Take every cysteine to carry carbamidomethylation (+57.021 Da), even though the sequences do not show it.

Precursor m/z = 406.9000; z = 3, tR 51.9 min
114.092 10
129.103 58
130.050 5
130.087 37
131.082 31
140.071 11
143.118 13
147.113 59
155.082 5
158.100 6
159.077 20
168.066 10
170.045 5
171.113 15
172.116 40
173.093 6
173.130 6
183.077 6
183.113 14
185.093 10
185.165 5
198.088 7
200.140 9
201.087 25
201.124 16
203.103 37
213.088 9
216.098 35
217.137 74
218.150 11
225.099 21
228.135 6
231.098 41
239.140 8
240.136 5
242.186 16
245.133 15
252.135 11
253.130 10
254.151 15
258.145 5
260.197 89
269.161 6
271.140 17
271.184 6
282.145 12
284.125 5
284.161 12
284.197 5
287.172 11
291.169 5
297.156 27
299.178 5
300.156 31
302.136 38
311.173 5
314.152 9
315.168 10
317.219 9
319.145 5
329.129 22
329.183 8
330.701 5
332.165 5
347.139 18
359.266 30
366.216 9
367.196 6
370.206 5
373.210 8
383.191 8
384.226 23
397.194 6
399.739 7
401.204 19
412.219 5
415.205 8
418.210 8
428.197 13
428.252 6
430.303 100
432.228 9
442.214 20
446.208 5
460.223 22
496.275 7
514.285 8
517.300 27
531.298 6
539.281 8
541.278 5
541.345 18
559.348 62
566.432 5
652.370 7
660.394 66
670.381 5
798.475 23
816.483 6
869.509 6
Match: MLSAGVTEAVLK, probability 90%
Modified residues: none | Calculated mass: 1217.6690 Da | Mass error: +7.5 ppm | Explained intensity: 54% | Cleavages seen: 10 of 11 | Protein match: Rap1 GTPase-GDP dissociation stimulator 1 (RAP1GDS1, P52306) | Residues: 398-409 | Organism: Homo sapiens | Precursor neutral mass: 1217.678 Da | Stretches of unproven order: M1-L2
Explained peaks:
* 129.103 = y1-H2O
* 130.087 = y1-NH3
* 147.113 = y1
* 198.088 = int SAG-H2O
* 216.098 = int SAG
* 217.137 = a2
* 228.135 = int AGV
* 240.136 = int GVT-H2O
* 242.186 = y2-H2O
* 245.133 = b2
* 258.145 = int GVT
* 260.197 = y2
* 282.145 = int EAV-H2O
* 284.125 = int TEA-H2O
* 284.197 = int AVL
* 300.156 = int EAV
* 302.136 = int TEA
* 314.152 = b3-H2O
* 315.168 = int SAGV
* 329.183 = int LSAG
* 330.701 = y6(2+)
* 332.165 = b3
* 359.266 = y3
* 399.739 = y8-H2O(2+)
* 401.204 = int VTEA
* 430.303 = y4
* 432.228 = a5
* 442.214 = b5-H2O
* 460.223 = b5
* 541.278 = b6-H2O
* 559.348 = y5
* 660.394 = y6
* 798.475 = y8-H2O
* 816.483 = y8
* 869.509 = y9-H2O

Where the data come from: The sample comes from Homo sapiens. Protein digestion was performed with trypsin. Fragmentation was carried out by HCD.